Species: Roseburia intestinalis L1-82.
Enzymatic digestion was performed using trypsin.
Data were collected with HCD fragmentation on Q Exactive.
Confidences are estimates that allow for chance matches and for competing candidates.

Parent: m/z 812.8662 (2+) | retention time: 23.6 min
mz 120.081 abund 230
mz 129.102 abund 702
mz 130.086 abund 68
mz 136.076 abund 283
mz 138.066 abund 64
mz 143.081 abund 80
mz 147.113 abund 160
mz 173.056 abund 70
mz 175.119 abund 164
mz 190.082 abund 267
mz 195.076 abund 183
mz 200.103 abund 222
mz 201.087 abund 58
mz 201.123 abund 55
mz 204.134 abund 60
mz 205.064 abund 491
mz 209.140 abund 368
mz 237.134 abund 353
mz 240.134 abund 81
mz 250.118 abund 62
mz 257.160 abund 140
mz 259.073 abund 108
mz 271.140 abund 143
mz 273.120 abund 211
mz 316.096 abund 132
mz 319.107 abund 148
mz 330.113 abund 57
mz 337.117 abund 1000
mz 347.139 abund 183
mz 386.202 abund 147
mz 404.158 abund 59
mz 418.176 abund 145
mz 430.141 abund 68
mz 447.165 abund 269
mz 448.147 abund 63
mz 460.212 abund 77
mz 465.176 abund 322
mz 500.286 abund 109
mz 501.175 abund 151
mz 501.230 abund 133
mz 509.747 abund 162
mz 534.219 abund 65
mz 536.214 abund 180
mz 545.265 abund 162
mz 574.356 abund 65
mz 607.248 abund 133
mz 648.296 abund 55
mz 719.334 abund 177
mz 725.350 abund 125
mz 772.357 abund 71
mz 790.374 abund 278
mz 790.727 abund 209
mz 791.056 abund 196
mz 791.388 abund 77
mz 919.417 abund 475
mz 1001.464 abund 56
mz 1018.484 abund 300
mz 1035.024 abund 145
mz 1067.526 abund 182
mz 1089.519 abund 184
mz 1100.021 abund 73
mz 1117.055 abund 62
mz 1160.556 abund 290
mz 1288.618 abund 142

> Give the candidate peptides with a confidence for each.
1. KQEDFAAEVAAQM[+15.9949]GN (99%)

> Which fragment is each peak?
y3 (337.117) | int. M[+15.9949]G (205.064) | b8 (919.417) | y4 (465.176) | b9 (1018.484) | b11 (1160.556) | b7 (790.374) | y4-H2O (447.165) | y2 (190.082) | immonium F (120.081) | int. AQ (200.103) | y3-CH4SO (273.120) | b10 (1089.519) | int. AQM[+15.9949] (347.139) | y5 (536.214) | b6 (719.334) | b9++ (509.747) | b10++ (545.265) | y3-H2O (319.107) | b3 (386.202) | int. AAQM[+15.9949] (418.176) | int. AAQ (271.140) | b12 (1288.618) | b2 (257.160) | y6 (607.248) | b4 (501.230) | b2-NH3 (240.134) | int. AA (143.081) | b8++ (460.212) | b7-H2O (772.357) | y2-NH3 (173.056) | y4-NH3 (448.147) | int. AQM[+15.9949]G (404.158) | int. AE (201.087) | b9-NH3 (1001.464) | b5 (648.296)

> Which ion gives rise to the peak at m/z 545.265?
Peak m/z 545.265 -> b10++: the first 10 residues (KQEDFAAEVA), charge 2+.

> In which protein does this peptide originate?
Elongation factor Ts (tsf, C7GBS4), residues 297 to 311.